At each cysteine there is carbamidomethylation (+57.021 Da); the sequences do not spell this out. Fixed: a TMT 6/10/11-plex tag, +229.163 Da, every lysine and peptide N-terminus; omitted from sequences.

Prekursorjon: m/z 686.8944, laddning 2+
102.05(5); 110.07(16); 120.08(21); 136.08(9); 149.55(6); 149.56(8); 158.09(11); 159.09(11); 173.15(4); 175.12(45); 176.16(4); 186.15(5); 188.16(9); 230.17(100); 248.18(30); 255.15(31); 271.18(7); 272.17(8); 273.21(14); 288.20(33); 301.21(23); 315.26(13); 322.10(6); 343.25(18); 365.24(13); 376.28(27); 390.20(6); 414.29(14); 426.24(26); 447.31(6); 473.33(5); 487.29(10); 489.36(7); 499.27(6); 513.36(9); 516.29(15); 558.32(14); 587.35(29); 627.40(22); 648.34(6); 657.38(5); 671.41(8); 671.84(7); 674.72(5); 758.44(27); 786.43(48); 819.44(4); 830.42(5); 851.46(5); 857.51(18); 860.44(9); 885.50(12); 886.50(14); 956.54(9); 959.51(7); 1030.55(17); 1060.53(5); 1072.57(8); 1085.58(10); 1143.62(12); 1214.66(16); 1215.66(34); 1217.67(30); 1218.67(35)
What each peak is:
mz,ion
102.05,E immonium
158.09,y1-NH3
159.09,W immonium
175.12,y1
230.17,tag ion
271.18,y2-NH3
273.21,a1
288.20,y2
301.21,b1
487.29,b2
558.32,b3
587.35,y5
671.41,b4
758.44,a5
786.43,b5
857.51,a6
885.50,b6
886.50,y8
956.54,b7
1072.57,y9
1085.58,b8
Ranked matches:
* AWALDVAELR (99%)
PTMs: only the fixed ones | Elemental formula: C60[13C]4H102N15[15N]O17 | Calculated monoisotopic mass: 1371.7713 Da | Mass error: +2.1 ppm | Intensity explained: 46% | Residues the ladder does not order: none

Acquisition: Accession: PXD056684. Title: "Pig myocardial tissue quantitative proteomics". Organism(s): Sus scrofa domesticus. Conditions of this sample: strain: Large White; material: myocardial tissue. Enzymatic digestion was performed using trypsin. Fragmentation: HCD; instrument: Orbitrap Fusion.